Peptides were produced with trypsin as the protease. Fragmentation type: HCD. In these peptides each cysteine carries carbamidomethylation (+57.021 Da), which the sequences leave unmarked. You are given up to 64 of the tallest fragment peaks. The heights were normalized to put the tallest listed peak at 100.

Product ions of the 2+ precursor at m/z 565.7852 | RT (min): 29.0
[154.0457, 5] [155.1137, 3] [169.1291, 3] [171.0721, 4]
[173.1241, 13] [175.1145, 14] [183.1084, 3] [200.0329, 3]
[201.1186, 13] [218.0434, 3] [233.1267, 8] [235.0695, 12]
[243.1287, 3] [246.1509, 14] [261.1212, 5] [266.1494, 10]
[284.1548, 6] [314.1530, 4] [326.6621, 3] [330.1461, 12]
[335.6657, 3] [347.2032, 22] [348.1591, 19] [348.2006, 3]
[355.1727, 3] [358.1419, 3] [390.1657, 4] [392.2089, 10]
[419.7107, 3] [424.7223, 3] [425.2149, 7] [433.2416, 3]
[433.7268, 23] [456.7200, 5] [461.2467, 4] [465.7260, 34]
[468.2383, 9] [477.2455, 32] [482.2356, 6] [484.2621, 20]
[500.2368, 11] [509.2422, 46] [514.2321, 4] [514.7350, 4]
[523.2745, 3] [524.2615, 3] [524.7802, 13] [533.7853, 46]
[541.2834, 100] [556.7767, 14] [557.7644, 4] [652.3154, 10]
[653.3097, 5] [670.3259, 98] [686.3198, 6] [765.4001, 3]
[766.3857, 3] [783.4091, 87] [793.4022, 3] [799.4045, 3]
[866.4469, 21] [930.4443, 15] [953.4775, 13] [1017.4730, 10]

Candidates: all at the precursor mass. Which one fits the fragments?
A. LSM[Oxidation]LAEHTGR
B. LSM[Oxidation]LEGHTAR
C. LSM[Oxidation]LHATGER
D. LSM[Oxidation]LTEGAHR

Select B (LSM[Oxidation]LEGHTAR). Number of matched b and y ions: 10 for A, 13 for B, 10 for C and 10 for D.

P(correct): 0.99
Peak labels: y5 at 541.2834, y6 at 670.3259, y7 at 783.4091, y9^2 at 509.2422, p-CH4SO^2 at 533.7853, y8^2 at 465.7260, y9-CH4SO^2 at 477.2455, y8-CH4SO^2 at 433.7268, y3 at 347.2032, y8-CH4SO at 866.4469, y4 at 484.2621, b3 at 348.1591, y8 at 930.4443, p-H2O^2 at 556.7767, y9-CH4SO at 953.4775, b3-H2O at 330.1461, y9-H2O^2 at 500.2368, y6-H2O at 652.3154, y9 at 1017.4730, y7^2 at 392.2089, y8-H2O^2 at 456.7200, internal M[Oxidation]LE at 390.1657, b4 at 461.2467, y7-H2O at 765.4001, y7-NH3 at 766.3857, y5-H2O at 523.2745, y6-H2O^2 at 326.6621, y5-NH3 at 524.2615, y6^2 at 335.6657